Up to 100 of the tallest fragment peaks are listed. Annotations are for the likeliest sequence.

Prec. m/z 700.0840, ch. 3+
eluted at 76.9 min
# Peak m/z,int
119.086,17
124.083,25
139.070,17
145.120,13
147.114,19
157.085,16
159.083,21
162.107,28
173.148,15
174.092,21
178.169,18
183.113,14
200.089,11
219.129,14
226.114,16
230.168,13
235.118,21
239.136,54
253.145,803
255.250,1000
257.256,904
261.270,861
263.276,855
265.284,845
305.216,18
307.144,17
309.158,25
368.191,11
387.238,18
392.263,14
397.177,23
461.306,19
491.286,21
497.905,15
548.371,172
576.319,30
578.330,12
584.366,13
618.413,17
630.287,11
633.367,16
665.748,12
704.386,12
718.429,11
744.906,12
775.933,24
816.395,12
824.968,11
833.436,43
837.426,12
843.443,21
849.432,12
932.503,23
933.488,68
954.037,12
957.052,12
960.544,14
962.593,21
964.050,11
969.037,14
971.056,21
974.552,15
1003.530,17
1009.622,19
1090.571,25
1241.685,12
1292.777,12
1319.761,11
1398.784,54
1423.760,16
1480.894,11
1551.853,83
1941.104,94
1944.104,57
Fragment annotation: 305.22 [whole tag], 461.31 [b2], 548.37 [y2], 704.39 [b5], 718.43 [b9^2], 775.93 [b10^2], 833.44 [b6], 932.50 [b7], 1003.53 [b8]
Best candidate: [+304.2071]-GVDAGEVAK[+304.2071]DPK[+304.2071] - 90%
PTMs: a TMTpro tag on the N-terminus, a TMTpro tag on K9 and a TMTpro tag on K12
Calculated mass: 2097.2252 Da
Precursor mass error: +2.4 ppm
Backbone bonds with an ion: 7 of 11
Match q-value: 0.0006
Observed mass: 2097.230 Da

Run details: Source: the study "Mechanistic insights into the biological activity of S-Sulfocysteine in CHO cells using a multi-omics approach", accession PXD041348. Species: Cricetulus griseus. Sample details: run type: fraction series; strain: CHO-K1 GS; material: cells; extract: tryptic peptides, high pH reversed-phase fraction; fraction: fraction 2. Proteins were cut into peptides with trypsin. Mass spectrometer: timsTOF Pro.